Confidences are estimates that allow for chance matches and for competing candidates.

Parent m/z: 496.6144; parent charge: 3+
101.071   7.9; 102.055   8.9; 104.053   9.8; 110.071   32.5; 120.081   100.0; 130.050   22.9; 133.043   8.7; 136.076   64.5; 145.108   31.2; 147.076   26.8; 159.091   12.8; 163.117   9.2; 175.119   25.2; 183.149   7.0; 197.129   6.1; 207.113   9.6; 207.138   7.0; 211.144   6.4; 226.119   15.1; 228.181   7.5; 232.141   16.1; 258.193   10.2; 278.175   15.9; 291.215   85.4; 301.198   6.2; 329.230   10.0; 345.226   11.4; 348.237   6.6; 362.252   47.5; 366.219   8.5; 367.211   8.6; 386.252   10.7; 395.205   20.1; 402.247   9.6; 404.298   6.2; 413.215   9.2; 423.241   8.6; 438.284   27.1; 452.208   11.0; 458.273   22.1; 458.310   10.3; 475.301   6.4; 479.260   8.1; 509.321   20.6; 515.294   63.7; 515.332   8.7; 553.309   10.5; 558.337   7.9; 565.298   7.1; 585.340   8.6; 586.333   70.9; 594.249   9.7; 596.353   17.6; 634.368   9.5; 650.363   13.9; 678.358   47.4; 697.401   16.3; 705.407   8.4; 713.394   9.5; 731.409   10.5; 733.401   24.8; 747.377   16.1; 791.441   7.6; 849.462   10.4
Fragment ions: 291.215 (y1); 362.252 (y2); 509.321 (y3); 596.353 (y4); 697.401 (y5); 258.193 (b1); 386.252 (b2); 515.294 (b3); 678.358 (b4); 791.441 (b5); 345.226 (y2-17); 650.363 (a4); 101.071 (Q immonium); 102.055 (E immonium); 120.081 (F immonium); 136.076 (Y immonium); 145.108 (intact tag)
Hits:
  [iTRAQ4plex]-LQEYITSFAK[iTRAQ4plex] - 0.99
Chemical formula: C64[13C]6H110N14[15N]2O19 | Calculated monoisotopic mass: 1486.8275 Da | Precursor mass error: -4.1 ppm | Explained intensity: 47% | Bonds covered: 9 of 9 | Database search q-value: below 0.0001 | Protein match: Flavin-containing monooxygenase 3 (Fmo3, P97501) | Organism: Mus musculus

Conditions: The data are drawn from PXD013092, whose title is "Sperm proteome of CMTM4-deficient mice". The sample analysed here came from Mus musculus. Conditions of this sample: material: sperm; itraq mix: Cmtm4 knockout and wild type. Protease used: trypsin. Mass spectrometer: Q Exactive.